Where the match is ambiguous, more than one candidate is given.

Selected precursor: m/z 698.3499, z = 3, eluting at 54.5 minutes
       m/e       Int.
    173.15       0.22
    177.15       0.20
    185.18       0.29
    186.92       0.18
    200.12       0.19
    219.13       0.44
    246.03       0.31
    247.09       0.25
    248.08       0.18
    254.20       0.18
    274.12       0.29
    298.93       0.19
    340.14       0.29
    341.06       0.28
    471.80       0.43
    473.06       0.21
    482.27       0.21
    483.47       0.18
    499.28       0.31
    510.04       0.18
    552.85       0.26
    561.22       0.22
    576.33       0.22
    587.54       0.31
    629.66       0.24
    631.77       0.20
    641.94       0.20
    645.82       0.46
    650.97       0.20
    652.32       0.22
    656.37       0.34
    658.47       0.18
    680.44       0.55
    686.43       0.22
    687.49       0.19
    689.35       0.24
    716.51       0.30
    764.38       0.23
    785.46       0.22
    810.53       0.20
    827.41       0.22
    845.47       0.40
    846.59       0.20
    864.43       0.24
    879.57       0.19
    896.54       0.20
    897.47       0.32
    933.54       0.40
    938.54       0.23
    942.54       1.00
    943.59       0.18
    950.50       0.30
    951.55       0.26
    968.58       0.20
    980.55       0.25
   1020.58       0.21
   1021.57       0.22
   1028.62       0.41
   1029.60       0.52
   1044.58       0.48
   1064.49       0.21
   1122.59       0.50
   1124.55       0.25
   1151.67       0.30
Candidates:
* TR(+10)PEGEPSSLSPEELAFAR(+10), 0.99
Mods: a heavy SILAC label on R2 and a heavy SILAC label on R19; Explained intensity: 33%; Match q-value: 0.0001; Precursor neutral mass: 2092.028 Da
Labelled peaks: 185.18 -> y1, 587.54 -> y5, 716.51 -> y6, 845.47 -> y7, 942.54 -> y8, 471.80 -> y8²⁺, 1029.60 -> y9, 680.44 -> b6, 864.43 -> b8, 1064.49 -> b10, 1151.67 -> b11, 576.33 -> b11²⁺, 689.35 -> b13²⁺, 810.53 -> b15²⁺, 933.54 -> b9-H2O, 846.59 -> y7+i, 943.59 -> y8+i

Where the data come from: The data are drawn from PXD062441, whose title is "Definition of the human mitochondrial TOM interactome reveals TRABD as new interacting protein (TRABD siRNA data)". The specimen is from Homo sapiens. Proteolysis: trypsin. These are HCD spectra acquired on Orbitrap Ascend. Fragment tolerance: 0.5 m/z.